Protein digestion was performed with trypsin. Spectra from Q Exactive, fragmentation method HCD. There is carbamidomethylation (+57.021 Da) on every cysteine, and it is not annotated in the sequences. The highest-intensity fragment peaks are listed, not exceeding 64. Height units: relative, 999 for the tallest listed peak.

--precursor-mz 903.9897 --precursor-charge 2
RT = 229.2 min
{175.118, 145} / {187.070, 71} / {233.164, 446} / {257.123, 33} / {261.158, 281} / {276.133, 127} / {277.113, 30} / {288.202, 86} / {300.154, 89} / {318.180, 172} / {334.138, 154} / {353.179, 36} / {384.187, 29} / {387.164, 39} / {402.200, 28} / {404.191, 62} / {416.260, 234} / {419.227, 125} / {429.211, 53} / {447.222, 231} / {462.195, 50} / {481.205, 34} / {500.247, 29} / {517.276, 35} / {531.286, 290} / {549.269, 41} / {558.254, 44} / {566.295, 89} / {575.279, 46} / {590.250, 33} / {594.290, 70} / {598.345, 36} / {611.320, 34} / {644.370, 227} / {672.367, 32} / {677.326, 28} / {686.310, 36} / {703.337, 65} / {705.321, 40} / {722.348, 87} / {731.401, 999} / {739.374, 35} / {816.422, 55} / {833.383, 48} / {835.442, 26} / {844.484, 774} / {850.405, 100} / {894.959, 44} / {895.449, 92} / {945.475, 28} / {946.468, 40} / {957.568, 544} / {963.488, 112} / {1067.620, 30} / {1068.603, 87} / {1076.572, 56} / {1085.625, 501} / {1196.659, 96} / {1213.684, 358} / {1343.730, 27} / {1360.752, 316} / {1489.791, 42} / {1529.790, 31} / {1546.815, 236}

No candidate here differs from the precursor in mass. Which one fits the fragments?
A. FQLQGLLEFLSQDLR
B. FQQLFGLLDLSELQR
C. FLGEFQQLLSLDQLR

C.

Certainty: confident, 99%
Annotated peaks: 175.118 (y_1); 288.202 (y_2); 416.260 (y_3); 531.286 (y_4); 644.370 (y_5); 731.401 (y_6); 844.484 (y_7); 957.568 (y_8); 1085.625 (y_9); 1213.684 (y_10); 1360.752 (y_11); 1489.791 (y_12); 1546.815 (y_13); 261.158 (b_2); 318.180 (b_3); 447.222 (b_4); 594.290 (b_5); 722.348 (b_6); 850.405 (b_7); 963.488 (b_8); 1076.572 (b_9); 1067.620 (y_9-H2O); 1068.603 (y_9-NH3); 1196.659 (y_10-NH3); 598.345 (y_10-H2O++); 1343.730 (y_11-NH3); 672.367 (y_11-NH3++); 1529.790 (y_13-NH3); 429.211 (b_4-H2O); 705.321 (b_6-NH3); 833.383 (b_7-NH3); 945.475 (b_8-H2O); 946.468 (b_8-NH3); 233.164 (a_2); 419.227 (a_4); 566.295 (a_5); 187.070 (int. GE); 257.123 (int. QQ); 276.133 (int. FQ); 300.154 (int. LGE); 334.138 (int. GEF); 404.191 (int. FQQ); 462.195 (int. GEFQ); 517.276 (int. FQQL)